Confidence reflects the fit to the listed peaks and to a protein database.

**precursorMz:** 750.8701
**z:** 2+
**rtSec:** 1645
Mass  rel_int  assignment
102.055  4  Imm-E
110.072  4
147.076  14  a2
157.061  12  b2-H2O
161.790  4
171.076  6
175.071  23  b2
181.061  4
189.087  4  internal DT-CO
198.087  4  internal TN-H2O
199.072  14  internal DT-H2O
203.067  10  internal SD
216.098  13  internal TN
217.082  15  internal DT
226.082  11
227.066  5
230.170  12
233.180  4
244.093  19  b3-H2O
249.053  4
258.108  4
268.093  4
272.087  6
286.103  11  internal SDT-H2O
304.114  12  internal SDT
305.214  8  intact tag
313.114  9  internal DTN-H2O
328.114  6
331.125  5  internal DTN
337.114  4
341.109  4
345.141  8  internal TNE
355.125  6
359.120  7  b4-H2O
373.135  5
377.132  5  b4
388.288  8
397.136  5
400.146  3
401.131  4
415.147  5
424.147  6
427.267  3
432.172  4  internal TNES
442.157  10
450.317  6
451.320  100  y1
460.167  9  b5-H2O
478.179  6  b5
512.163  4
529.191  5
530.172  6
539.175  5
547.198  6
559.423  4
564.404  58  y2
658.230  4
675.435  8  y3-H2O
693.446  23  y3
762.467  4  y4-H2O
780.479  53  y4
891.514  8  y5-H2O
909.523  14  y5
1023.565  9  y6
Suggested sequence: SSSDTNESEIK(+304.21) - 99%
Error: -1.3 ppm; Share of listed intensity explained: 74%; Cleavages seen: 8 of 10; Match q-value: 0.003; Organism: Homo sapiens; Residues the ladder does not order: S3-D4

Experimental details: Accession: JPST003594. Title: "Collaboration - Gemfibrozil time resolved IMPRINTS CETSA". Taxonomy: Homo sapiens. The sample: strain: PC3; fraction: 12. Enzymatic digestion was performed using trypsin. Note that the data were acquired on Q Exactive with HCD fragmentation.